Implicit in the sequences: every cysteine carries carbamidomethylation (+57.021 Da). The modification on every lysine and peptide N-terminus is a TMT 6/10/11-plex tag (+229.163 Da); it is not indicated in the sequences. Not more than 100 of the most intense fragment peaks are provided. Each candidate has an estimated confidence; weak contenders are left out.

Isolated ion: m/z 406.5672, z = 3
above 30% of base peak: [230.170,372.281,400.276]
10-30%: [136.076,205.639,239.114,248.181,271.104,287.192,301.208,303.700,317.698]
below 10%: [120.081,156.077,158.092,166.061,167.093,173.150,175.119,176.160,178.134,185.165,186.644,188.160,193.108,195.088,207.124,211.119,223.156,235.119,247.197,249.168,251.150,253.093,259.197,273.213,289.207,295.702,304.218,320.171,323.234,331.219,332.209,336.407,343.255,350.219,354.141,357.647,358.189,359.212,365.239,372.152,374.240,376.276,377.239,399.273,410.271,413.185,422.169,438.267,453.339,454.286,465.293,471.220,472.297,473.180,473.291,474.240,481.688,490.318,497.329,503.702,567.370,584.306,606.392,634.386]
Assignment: GIPHLVTHD 0.99
Elemental formula: C52[13C]4H89N14[15N]O15; Theoretical neutral mass: 1216.6767 Da; Error: +2.5 ppm; Share of listed intensity explained: 64%; Backbone bonds with an ion: 7 of 8; Measured neutral mass: 1216.680 Da; Specificity: one end was not made by the enzyme; Residues the ladder does not order: H8-D9
Labelled peaks:
271.104,y2
372.152,y3
471.220,y4
584.306,y5
287.192,b1
400.276,b2
497.329,b3
634.386,b4
317.698,b4 2+
374.240,b5 2+
253.093,y2-H2O
354.141,y3-H2O
465.293,b7-H2O 2+
259.197,a1
372.281,a2
606.392,a4
207.124,PH-CO internal
211.119,TH-CO internal
223.156,HL-CO internal
235.119,PH internal
239.114,TH internal
251.150,HL internal
350.219,HLV internal
230.170,cleaved tag

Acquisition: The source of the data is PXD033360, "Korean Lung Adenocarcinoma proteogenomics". The sample under study is from Homo sapiens. Sample details: material: lung tissue; clinical group: never-smoker lung adenocarcinoma without EGFR or ALK alteration; extract: tryptic peptides, high-pH reversed-phase fraction, global proteome; fraction: 19. Proteins were proteolysed with trypsin. Spectra were recorded on Q Exactive using HCD fragmentation.